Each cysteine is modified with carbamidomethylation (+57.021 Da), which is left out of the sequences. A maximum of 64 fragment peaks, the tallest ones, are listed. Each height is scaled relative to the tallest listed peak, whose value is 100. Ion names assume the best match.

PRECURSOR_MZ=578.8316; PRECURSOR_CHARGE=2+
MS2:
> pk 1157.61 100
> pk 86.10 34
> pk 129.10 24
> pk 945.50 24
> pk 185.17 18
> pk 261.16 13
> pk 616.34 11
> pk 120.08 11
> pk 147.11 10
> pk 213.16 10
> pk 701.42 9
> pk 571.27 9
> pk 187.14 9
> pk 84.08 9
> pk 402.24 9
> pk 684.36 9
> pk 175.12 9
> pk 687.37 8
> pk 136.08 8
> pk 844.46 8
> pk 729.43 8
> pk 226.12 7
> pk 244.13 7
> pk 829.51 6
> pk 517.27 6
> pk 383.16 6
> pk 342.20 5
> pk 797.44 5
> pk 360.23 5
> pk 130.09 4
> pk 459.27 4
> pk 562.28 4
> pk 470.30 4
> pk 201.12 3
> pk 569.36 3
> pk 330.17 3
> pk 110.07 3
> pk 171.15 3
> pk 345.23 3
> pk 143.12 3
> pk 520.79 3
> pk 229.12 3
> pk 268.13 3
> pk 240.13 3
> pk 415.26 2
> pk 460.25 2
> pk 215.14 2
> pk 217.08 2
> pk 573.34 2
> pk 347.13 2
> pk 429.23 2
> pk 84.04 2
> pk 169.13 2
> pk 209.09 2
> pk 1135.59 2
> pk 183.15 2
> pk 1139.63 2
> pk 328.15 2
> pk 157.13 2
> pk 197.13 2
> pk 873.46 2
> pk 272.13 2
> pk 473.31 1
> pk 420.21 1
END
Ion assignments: imm. K-NH3 = 84.08 | imm. L/I = 86.10 | y1-H2O = 129.10 | y1-NH3 = 130.09 | y1 = 147.11 | y2-NH3 = 244.13 | y2 = 261.16 | b3 = 328.15 | int DII = 342.20 | y3 = 360.23 | y7^2+ = 415.26 | int LKDI = 470.30 | y4 = 473.31 | y5-NH3 = 569.36 | b5 = 571.27 | b6 = 684.36 | y6 = 701.42 | b7 = 797.44 | y7 = 829.51
Peptide: [+27.9949]-DALKDIIVNK
ID confidence: very likely
Other candidates: none found
Mods: formylation on the N-terminus
Molecular formula: C51H89N13O17
Calculated monoisotopic mass: 1155.6499 Da
Matched intensity: 34%
Bond coverage: 7 of 9
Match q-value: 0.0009
Species: Sordaria macrospora
Precursor neutral mass: 1155.649 Da
Residues the ladder does not order: D1-L3

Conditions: Sample from Sordaria macrospora. The sample: material: mycelium; medium: biomalt maize medium (BMM), liquid; time: 3 days growth; extract: anti-TagRFP-T pulldown, in-gel tryptic digest. Digestion protease: trypsin. The peptides were measured on Q Exactive HF. Charge deconvolution was applied to those fragments whose charge was readable.